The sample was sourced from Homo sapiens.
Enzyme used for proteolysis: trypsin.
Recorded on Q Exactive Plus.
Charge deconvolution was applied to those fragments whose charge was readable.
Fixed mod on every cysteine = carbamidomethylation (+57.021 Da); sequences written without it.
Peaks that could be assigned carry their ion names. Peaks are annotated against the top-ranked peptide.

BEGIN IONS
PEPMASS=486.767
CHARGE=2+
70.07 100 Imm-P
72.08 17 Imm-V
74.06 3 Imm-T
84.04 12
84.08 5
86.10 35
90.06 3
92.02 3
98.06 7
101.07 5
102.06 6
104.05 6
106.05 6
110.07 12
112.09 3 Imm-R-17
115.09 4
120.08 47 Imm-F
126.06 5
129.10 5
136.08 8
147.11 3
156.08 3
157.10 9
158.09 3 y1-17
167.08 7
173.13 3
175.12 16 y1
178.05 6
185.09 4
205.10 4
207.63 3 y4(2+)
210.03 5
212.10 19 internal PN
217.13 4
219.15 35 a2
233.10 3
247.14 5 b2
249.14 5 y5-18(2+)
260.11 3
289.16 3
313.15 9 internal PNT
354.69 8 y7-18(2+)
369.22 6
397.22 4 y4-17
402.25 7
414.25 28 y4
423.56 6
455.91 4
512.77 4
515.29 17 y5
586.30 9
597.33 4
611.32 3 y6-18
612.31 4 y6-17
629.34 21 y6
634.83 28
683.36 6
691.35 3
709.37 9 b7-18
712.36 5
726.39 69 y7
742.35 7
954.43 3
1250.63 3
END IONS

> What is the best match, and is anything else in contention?
FVPNTPAAR, probability 99%

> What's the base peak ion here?
Peak at m/z 70.07, assigned Imm-P: the immonium ion of proline.